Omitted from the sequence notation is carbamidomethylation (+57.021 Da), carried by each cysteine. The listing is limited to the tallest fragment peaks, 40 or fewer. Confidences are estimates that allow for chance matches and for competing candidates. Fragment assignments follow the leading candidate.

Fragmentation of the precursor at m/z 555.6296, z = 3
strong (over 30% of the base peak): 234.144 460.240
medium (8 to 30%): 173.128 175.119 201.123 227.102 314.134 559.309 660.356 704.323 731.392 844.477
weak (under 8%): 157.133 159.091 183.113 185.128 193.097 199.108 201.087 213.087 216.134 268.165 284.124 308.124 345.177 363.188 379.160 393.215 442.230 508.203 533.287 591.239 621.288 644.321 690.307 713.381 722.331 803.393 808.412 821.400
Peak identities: y2 234.144 | y3 363.188 | y4 460.240 | y5 559.309 | y6 660.356 | y7 731.392 | y8 844.477 | b2 201.123 | b6 621.288 | b7 722.331 | b8 821.400 | y2-H2O 216.134 | y3-H2O 345.177 | y4-H2O 442.230 | y7-H2O 713.381 | b2-H2O 183.113 | b7-H2O 704.323 | b8-H2O 803.393 | a2 173.128 | LA-CO internal 157.133 | LA internal 185.128 | PE-CO internal 199.108 | AE internal 201.087 | PE internal 227.102 | SGY internal 308.124 | PES internal 314.134 | SGYA internal 379.160
Call: LSGYAETVLATVPESK (0.99)
Elemental formula: C74H121N17O26
Monoisotopic mass: 1663.8669 Da
Mass error: +0.1 ppm
Share of listed intensity explained: 83%
Cleavages seen: 10 of 15
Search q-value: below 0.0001
Protein's organism: Ruegeria pomeroyi
Neutral mass: 1663.867 Da
Order not fixed by the main ion series: L1-S2, G3-E6, S15-K16

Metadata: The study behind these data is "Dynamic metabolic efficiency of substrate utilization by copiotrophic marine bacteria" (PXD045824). The study covers Alteromonas macleodii and Ruegeria pomeroyi DSS-3. Recorded for this sample: strain: DSS-3; material: cells; medium: glucose + acetate. Protein cleavage by trypsin. Spectra were acquired on Orbitrap Fusion.